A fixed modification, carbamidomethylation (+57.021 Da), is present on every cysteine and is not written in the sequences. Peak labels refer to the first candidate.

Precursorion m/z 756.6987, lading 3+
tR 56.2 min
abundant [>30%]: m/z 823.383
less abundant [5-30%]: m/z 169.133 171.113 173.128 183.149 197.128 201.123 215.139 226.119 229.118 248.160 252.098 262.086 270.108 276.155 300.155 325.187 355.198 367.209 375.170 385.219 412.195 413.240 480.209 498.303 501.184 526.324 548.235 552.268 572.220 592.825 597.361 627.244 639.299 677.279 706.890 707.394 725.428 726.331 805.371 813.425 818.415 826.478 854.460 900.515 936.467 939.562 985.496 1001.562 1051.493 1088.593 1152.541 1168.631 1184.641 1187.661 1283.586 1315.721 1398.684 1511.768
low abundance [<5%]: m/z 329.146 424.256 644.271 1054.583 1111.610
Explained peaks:
mz,ion
276.155,y2 +EK
552.268,y4 +FE
639.299,y5 +S
726.331,y6 +S
823.383,y7 +P
412.195,y7²⁺
936.467,y8 +L
1051.493,y9 +D
1152.541,y10 +T
1283.586,y11 +M
171.113,b2 +AV
300.155,b3 +E
413.240,b4 +I
526.324,b5 +L
597.361,b6 +A
854.460,b8 +QE
985.496,b9 +M
805.371,y7-H2O
201.123,int VE-CO
229.118,int VE
329.146,int AQE
548.235,int PSSFE
677.279,int PSSFEE
Candidates, best first:
1. AVEILAQEMMTDLPSSFEEK | 99%
Modifications: none; Formula: C98H158N22O35S2; Theoretical neutral mass: 2267.0701 Da; Precursor mass error: +1.8 ppm; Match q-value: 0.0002; Taxon: Homo sapiens; Observed mass: 2267.074 Da
Likely co-fragmented peptide: DGPLNM[Oxidation]ILDDGGDLTNLIHTK/3 at m/z 756.71, with y2 248.160, b3 270.108, y3 385.219, y4 498.303, b6 644.271, y6 725.428, y7 826.478, y8 939.562, y9 1054.583, y10 1111.610, y11 1168.631, y13 1398.684, y14 1511.768

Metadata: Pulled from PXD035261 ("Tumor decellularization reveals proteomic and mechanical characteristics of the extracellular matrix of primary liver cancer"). The sample originates from Homo sapiens. The study characterizes the extracellular matrix of primary liver cancers (hepatocellular carcinoma and cholangiocarcinoma) by decellularizing tumor and adjacent liver tissue and profiling the matrix proteome, alongside mechanical testing. Tumor and adjacent non-tumor matrix scaffolds from patients were analyzed by label-free proteomics, some with repeat injections. The proteins were cleaved with trypsin. The instrument in this experiment was Orbitrap Fusion Lumos; ions were fragmented by HCD.